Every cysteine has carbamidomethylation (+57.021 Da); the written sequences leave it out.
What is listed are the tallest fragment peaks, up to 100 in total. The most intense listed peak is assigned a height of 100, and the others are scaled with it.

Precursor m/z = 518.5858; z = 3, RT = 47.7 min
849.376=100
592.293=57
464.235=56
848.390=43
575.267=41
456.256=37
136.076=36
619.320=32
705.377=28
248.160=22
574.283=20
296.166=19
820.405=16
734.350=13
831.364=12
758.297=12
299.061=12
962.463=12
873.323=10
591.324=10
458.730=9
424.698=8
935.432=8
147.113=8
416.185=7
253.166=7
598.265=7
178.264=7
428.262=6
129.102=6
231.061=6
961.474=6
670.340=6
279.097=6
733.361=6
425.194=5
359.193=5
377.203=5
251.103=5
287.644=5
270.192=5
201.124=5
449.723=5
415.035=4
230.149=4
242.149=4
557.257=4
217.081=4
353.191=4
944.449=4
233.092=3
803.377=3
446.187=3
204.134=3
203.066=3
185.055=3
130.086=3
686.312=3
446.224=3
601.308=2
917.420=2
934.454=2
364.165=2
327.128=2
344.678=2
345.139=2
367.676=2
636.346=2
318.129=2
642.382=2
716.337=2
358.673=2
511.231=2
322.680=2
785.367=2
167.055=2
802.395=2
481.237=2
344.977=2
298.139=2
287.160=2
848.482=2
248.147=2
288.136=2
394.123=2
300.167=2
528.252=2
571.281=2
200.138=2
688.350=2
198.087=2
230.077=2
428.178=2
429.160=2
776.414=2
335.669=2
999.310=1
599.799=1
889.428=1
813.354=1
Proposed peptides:
* LRGEYN(deam)DLQSETK | strong
Formula: C65H104N18O26
Theoretical neutral mass: 1552.7369 Da
Mass error: -0.9 ppm
Intensity explained: 74%
Bonds covered: 10 of 12
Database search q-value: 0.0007
Neutral mass: 1552.736 Da
Residues the ladder does not order: L1-R2, G3-E4
Marked peaks:
m/z 849.376: b7
m/z 592.293: y5
m/z 464.235: y4
m/z 575.267: y5-NH3
m/z 456.256: b4
m/z 136.076: Imm-Y
m/z 619.320: b5
m/z 705.377: y6
m/z 248.160: y2
m/z 574.283: y5-H2O
m/z 820.405: y7
m/z 734.350: b6
m/z 831.364: b7-H2O
m/z 962.463: b8
m/z 591.324: a5
m/z 935.432: y8
m/z 147.113: y1
m/z 416.185: b7-H2O²⁺
m/z 253.166: b2-NH3
m/z 428.262: a4
m/z 129.102: y1-H2O
m/z 231.061: int. N(deam)D
m/z 279.097: int. YN(deam)
m/z 425.194: b7²⁺
m/z 359.193: y3-H2O
m/z 377.203: y3
m/z 251.103: int. YN(deam)-CO
m/z 287.644: y5-H2O²⁺
m/z 270.192: b2
m/z 230.149: y2-H2O
m/z 242.149: int. LQ
m/z 217.081: int. SE
m/z 353.191: y6²⁺
m/z 944.449: b8-H2O
m/z 803.377: y7-NH3
m/z 446.187: int. QSET
m/z 203.066: int. N(deam)D-CO
m/z 130.086: y1-NH3
m/z 446.224: y4-H2O
m/z 601.308: b5-H2O
m/z 917.420: y8-H2O
m/z 327.128: int. QSE-H2O
m/z 344.678: y6-NH3²⁺
m/z 345.139: int. QSE
m/z 367.676: b6²⁺
m/z 318.129: int. SET
m/z 716.337: b6-H2O
m/z 358.673: b6-H2O²⁺
m/z 802.395: y7-H2O
m/z 288.136: y5-NH3²⁺
m/z 394.123: int. YN(deam)D
m/z 688.350: y6-NH3

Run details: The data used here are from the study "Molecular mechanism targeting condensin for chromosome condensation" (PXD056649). This sample is of Saccharomyces cerevisiae origin. Crosslinking mass spectrometry of recombinant budding yeast proteins to map how the shugoshin Sgo1 binds the condensin subunit Ycg1. Full-length Sgo1 with the condensin holo-complex, and an Sgo1 fragment (350-590) with a Ycg1-Brn1 subcomplex, were crosslinked with BS3 or EDC and the crosslinked bands were digested and analysed. Experimental condition: material: recombinant full-length Sgo1 with condensin holo-complex; treatment: BS3 crosslinking; extract: gel band, GluC then trypsin digest. The digestion used trypsin. The measurements were made on Orbitrap Fusion Lumos.